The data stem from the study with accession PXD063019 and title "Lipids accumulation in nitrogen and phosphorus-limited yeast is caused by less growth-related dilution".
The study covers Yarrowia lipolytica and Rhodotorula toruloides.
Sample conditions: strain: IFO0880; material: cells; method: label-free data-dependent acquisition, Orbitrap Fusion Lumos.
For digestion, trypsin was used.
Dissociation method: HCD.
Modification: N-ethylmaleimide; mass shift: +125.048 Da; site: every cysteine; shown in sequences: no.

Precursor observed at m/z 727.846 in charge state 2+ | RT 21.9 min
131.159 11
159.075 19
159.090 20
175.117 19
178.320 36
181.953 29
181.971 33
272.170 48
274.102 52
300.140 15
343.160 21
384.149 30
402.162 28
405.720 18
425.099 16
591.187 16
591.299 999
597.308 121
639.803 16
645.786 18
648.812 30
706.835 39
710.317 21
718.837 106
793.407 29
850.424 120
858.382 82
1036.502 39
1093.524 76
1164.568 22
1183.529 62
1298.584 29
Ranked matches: {"SADAGWGGRPGGNPR": "secure"}
Monoisotopic mass: 1453.6811 Da | Explained intensity: 87%
Annotation: 159.075 (b2), 159.090 (imm(W)), 175.117 (y1), 272.170 (y2), 274.102 (b3), 384.149 (b5-H2O), 402.162 (b5), 405.720 (y8^2+), 591.299 (y12^2+), 597.308 (y6), 639.803 (y13-H2O^2+), 648.812 (y13^2+), 718.837 (p-H2O^2+), 793.407 (y8-NH3), 850.424 (y9-NH3), 858.382 (b9), 1036.502 (y10-NH3), 1093.524 (y11-NH3), 1164.568 (y12-NH3), 1183.529 (b13)